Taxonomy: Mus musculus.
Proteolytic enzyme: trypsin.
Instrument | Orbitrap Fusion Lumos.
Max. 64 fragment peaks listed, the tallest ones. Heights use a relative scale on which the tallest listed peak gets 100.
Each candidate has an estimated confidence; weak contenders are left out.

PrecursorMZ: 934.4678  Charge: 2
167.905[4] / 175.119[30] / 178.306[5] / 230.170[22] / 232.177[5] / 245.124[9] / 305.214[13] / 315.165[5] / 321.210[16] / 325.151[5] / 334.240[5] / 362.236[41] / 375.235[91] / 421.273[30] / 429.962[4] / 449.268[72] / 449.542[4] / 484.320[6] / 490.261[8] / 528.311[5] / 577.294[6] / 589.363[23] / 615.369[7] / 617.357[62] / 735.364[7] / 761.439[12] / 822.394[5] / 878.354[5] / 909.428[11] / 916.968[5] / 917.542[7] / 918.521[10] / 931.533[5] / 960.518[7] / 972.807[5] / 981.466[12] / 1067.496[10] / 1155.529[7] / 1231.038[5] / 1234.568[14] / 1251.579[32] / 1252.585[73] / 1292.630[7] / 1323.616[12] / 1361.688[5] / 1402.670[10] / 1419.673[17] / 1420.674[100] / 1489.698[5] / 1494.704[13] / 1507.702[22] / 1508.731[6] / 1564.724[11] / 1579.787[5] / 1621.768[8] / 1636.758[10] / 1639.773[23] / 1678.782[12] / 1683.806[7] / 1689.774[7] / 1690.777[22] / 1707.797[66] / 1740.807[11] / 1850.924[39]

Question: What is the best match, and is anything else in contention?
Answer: [TMTpro]-GSPAPSSASSSASDLSR (confidence 99%)

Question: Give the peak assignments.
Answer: y1 = 175.119, y2-NH3 = 245.124, cleaved tag = 305.214, a1 = 334.240, b1 = 362.236, y3 = 375.235, a2 = 421.273, b2 = 449.268, y4 = 490.261, b3-H2O = 528.311, y5 = 577.294, a4 = 589.363, b4 = 617.357, y7 = 735.364, y8 = 822.394, y9 = 909.428, y11 = 1067.496, y13 = 1251.579, y15 = 1419.673